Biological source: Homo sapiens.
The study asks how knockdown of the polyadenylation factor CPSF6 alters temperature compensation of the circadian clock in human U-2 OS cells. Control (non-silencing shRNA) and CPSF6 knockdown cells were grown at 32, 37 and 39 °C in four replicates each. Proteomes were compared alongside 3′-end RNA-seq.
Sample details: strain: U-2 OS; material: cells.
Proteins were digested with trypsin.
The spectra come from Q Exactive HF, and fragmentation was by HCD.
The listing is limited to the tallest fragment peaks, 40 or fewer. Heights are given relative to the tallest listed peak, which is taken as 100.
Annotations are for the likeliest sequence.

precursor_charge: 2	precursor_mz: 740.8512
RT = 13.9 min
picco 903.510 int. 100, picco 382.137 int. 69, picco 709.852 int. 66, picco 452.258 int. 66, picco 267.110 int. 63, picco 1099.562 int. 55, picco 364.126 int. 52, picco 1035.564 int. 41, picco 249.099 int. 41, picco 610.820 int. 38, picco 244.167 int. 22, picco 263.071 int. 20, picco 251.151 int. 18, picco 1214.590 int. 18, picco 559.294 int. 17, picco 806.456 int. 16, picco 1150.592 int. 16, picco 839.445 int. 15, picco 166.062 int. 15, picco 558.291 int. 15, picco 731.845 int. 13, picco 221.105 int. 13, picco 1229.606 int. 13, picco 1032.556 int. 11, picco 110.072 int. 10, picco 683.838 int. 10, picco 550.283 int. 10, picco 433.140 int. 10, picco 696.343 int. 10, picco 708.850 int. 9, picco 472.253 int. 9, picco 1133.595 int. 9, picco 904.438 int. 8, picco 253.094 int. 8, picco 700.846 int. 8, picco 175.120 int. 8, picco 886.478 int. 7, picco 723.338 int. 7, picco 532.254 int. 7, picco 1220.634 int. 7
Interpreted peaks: {"244.167": "y2", "472.253": "y4", "1099.562": "y10", "550.283": "y10^2+", "1214.590": "y11", "267.110": "b2", "382.137": "b3", "839.445": "y8-CH4SO", "1035.564": "y10-CH4SO", "1150.592": "y11-CH4SO", "249.099": "b2-H2O", "364.126": "b3-H2O", "708.850": "precursor-CH4SO^2+", "731.845": "precursor-H2O^2+", "110.072": "Imm-H"}
Peptide: EHDPVGQM(ox)VNNPK
ID confidence: 90%
Backbone bonds with an ion: 4 of 12; Protein: Exportin-2 (CSE1L, P55060); Protein's organism: Homo sapiens